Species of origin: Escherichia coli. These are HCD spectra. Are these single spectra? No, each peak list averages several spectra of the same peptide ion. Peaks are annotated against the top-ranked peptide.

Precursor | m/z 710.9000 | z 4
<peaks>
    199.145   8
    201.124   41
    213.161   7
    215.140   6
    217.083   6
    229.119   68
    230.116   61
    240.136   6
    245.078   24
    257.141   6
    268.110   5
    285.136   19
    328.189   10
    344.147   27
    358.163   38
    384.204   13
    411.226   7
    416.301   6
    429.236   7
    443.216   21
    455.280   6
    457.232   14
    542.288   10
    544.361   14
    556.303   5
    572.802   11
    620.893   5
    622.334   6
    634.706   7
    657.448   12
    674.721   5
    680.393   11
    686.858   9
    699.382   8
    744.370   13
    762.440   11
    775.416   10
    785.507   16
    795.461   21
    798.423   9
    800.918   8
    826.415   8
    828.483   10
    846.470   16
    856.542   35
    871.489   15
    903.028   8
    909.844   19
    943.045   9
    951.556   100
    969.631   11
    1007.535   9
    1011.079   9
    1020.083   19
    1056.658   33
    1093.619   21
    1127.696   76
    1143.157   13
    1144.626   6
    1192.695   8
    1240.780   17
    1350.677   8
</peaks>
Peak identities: 416.30 y3 | 544.36 y4 | 657.45 y5 | 785.51 y6 | 856.54 y7 | 969.63 y8 | 1056.66 y9 | 1127.70 y10 | 1240.78 y11 | 620.89 y11++ | 903.03 y16++ | 951.56 y17++ | 634.71 y17+++ | 1020.08 y18++ | 680.39 y18+++ | 1093.62 y19++ | 1143.16 y20++ | 762.44 y20+++ | 1192.70 y21++ | 795.46 y21+++ | 828.48 y22+++ | 909.84 y24+++ | 229.12 b2 | 358.16 b3 | 457.23 b4 | 556.30 b5 | 800.92 b14++ | 943.05 y17-NH3++ | 1011.08 y18-H2O++ | 201.12 a2 | 429.24 a4 | 199.15 int(VV) | 217.08 int(DE-CO) | 245.08 int(DE) | 257.14 int(FH-CO) | 285.14 int(FH) | 328.19 int(EVV) | 344.15 int(DEV) | 384.20 int(VFH) | 443.22 int(DEVV)
Match: IDEVVVFHPLGEQHIASIAQIQLKR
Probability: 99%
Other candidates: n/a
Modified residues: none | Elemental formula: C129H210N36O36 | Calculated mass: 2839.5708 Da | Protein match: Chaperone protein ClpB (clpB, P63284)